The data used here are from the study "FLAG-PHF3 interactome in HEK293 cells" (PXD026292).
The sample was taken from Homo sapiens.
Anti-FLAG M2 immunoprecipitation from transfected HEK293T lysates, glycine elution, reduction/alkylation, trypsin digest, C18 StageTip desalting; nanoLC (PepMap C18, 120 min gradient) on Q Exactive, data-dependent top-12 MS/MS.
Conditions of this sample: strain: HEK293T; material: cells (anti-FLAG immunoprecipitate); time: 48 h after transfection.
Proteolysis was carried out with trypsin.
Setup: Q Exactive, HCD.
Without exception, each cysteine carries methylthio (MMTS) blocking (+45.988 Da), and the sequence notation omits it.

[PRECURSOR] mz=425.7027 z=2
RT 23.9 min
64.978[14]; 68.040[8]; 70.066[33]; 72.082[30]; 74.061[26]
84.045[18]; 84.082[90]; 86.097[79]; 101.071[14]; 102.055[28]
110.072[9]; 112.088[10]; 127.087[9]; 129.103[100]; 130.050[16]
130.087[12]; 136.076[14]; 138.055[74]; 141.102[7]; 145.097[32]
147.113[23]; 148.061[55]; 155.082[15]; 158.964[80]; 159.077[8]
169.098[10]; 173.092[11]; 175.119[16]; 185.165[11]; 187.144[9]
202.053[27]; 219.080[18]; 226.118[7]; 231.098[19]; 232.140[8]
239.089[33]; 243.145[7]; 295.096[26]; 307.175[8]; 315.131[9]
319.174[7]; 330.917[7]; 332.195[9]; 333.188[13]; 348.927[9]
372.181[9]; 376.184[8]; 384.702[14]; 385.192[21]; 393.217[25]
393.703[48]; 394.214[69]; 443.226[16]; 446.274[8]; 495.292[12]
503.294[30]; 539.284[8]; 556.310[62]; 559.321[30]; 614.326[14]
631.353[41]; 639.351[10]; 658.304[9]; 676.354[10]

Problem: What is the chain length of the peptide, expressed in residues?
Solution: 7 residues long.

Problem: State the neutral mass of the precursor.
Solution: Taking the proton mass 1.00728 off the m/z and then multiplying by 2 gives 849.391 Da.

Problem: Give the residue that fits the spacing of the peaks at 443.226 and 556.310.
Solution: The separation is 113.084, consistent with leucine or isoleucine (L/I) at residue mass 113.084.

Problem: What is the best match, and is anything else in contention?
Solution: KNEALM[Oxidation]E
Conf.: almost certain, 99%

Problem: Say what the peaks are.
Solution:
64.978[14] ?; 68.040[8] ?; 70.066[33] ?; 72.082[30] ?; 74.061[26] ?
84.045[18] E-H2O immonium; 84.082[90] K-NH3 immonium; 86.097[79] L/I immonium; 101.071[14] ?; 102.055[28] E immonium
110.072[9] ?; 112.088[10] ?; 127.087[9] ?; 129.103[100] ?; 130.050[16] y1-H2O
130.087[12] ?; 136.076[14] ?; 138.055[74] ?; 141.102[7] ?; 145.097[32] ?
147.113[23] ?; 148.061[55] y1; 155.082[15] ?; 158.964[80] ?; 159.077[8] ?
169.098[10] ?; 173.092[11] ?; 175.119[16] ?; 185.165[11] ?; 187.144[9] ?
202.053[27] ?; 219.080[18] ?; 226.118[7] b2-NH3; 231.098[19] y2-CH4SO; 232.140[8] ?
239.089[33] ?; 243.145[7] b2; 295.096[26] y2; 307.175[8] ?; 315.131[9] ?
319.174[7] ?; 330.917[7] ?; 332.195[9] ?; 333.188[13] ?; 348.927[9] ?
372.181[9] ?; 376.184[8] ?; 384.702[14] ?; 385.192[21] ?; 393.217[25] ?
393.703[48] precursor-CH4SO 2+; 394.214[69] ?; 443.226[16] b4; 446.274[8] ?; 495.292[12] ?
503.294[30] ?; 539.284[8] b5-NH3; 556.310[62] b5; 559.321[30] ?; 614.326[14] ?
631.353[41] ?; 639.351[10] b6-CH4SO; 658.304[9] y6-CH4SO; 676.354[10] ?

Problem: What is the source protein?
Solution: PHD finger protein 3 (PHF3, Q92576), residues 269 to 275.

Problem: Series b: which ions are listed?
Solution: b2, b4 and b5.

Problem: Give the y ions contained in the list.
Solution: y1 and y2.

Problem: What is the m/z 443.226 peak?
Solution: The annotation at m/z 443.226 is b4, which stands for the first 4 residues (KNEA), charge 1+.